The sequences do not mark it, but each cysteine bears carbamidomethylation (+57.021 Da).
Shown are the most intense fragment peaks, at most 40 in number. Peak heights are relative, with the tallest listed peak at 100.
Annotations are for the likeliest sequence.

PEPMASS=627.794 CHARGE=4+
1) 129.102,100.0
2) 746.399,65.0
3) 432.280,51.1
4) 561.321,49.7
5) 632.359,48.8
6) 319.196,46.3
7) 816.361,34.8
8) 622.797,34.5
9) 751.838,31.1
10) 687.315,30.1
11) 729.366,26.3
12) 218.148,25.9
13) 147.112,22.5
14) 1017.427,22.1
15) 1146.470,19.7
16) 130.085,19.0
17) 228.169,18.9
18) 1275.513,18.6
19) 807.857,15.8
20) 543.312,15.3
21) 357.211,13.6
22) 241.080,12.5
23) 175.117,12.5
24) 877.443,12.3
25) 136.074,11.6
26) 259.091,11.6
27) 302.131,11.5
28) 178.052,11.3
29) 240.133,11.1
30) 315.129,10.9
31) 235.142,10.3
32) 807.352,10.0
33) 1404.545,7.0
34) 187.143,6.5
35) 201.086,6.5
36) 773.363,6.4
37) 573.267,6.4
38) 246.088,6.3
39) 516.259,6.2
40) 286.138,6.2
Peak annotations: 129.102 is y1-H2O, 130.085 is y1-NH3, 147.112 is y1, 201.086 is internal-AE, 218.148 is y2, 228.169 is b2, 241.080 is internal-EE-H2O, 246.088 is internal-MN, 259.091 is internal-EE, 315.129 is internal-NAE, 319.196 is y3, 357.211 is b3, 432.280 is y4, 543.312 is y5-H2O, 561.321 is y5, 622.797 is b10^2, 632.359 is y6, 687.315 is b11^2, 729.366 is y7-NH3, 746.399 is y7, 751.838 is b12^2, 807.352 is b13-H2O^2, 807.857 is b13-NH3^2, 816.361 is b13^2, 877.443 is y8
Likeliest peptide: VKEMNERLEDEEEMNAELTAK, probability 0.99
Intensity explained: 81%
Bond coverage: 13 of 20
Precursor neutral mass: 2507.147 Da

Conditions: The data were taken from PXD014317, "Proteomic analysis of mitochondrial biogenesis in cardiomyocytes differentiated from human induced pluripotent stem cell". Species listed for the study: Homo sapiens and Mus musculus. The protein sample was treated with trypsin for digestion. Tandem mass spectra were obtained on Q Exactive.